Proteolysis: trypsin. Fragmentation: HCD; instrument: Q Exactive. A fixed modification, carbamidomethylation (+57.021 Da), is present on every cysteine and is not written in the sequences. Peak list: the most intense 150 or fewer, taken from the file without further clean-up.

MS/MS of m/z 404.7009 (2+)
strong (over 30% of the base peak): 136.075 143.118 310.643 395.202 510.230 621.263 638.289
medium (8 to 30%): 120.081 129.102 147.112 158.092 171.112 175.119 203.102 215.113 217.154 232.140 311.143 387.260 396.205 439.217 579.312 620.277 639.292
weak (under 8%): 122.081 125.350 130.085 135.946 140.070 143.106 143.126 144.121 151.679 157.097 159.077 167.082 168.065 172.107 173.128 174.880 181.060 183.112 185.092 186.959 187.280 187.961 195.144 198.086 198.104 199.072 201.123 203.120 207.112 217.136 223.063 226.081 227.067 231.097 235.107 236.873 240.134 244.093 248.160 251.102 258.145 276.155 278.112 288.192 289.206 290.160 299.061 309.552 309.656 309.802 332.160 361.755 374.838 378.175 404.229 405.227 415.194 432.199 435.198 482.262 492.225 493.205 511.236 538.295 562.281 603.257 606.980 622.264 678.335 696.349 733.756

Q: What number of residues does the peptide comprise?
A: 7 residues long.

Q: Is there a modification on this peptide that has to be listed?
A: The answer is no.

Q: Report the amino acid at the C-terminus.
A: Residue: arginine (R).

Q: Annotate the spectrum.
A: 175.12 -> y(1) +R, 232.14 -> y(2) +G, 395.20 -> y(3) +Y, 510.23 -> y(4) +D, 638.29 -> y(5) +Q, 171.11 -> b(2) +GL, 158.09 -> y(1)-NH3, 215.11 -> y(2)-NH3, 378.18 -> y(3)-NH3, 493.21 -> y(4)-NH3, 620.28 -> y(5)-H2O, 621.26 -> y(5)-NH3, 310.64 -> y(5)-H2O^2, 143.12 -> a(2), 244.09 -> int(QD), 136.08 -> immonium Y, 144.12 -> a(2) isotope, 311.14 -> y(5)-H2O^2 isotope, 396.21 -> y(3) isotope, 511.24 -> y(4) isotope, 622.26 -> y(5)-NH3 isotope, 639.29 -> y(5) isotope

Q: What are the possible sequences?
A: GLQDYGR [98%]

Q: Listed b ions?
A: b2.